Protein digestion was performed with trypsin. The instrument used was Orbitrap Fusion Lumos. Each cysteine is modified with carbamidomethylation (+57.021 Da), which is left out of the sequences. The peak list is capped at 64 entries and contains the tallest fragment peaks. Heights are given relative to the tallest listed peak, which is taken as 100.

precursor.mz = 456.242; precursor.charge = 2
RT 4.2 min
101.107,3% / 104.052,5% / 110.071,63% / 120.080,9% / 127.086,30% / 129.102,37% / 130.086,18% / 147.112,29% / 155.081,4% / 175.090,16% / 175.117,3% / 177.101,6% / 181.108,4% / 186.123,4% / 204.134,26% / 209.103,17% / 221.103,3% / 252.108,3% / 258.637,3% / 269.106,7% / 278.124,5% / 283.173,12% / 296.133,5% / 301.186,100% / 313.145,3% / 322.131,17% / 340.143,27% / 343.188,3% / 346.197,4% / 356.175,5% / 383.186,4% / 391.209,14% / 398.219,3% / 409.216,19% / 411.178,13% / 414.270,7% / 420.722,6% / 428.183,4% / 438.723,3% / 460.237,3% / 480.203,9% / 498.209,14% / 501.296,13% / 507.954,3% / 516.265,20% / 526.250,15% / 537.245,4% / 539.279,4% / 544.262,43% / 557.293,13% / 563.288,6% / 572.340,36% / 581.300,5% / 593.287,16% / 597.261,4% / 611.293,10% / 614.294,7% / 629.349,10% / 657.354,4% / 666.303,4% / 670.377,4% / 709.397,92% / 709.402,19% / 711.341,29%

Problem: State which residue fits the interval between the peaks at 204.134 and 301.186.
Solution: With a residue mass of 97.053, proline (P) matches the gap of 97.052.

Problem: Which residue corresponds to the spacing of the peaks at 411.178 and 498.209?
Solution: The interval measures 87.031 and matches serine (S), residue mass 87.032.

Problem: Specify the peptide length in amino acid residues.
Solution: A total of 9 residues.

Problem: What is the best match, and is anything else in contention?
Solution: AMHASLPGK
Conf.: 0.99
Other candidates: none close

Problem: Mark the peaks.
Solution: y1 147.112, y2 204.134, y3 301.186, y4 414.270, y5 501.296, y6 572.340, y7 709.397, y8^2 420.722, b3 340.143, b4 411.178, b5 498.209, b6 611.293, b8^2 383.186, y1-H2O 129.102, y1-NH3 130.086, y2-H2O 186.123, y3-H2O 283.173, y7-H2O^2 346.197, b3-H2O 322.131, b5-H2O 480.203, b6-H2O 593.287, a2 175.090, int PG-CO 127.086, int PG 155.081, int HA-CO 181.108, int HA 209.103, int MH 269.106, int HAS-H2O 278.124, int HAS 296.133, int HASL 409.216, immonium K 101.107, immonium M 104.052, immonium H 110.071

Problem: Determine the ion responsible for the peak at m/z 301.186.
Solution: Ion y3 is the peak at m/z 301.186: the last 3 residues (PGK), charge 1+.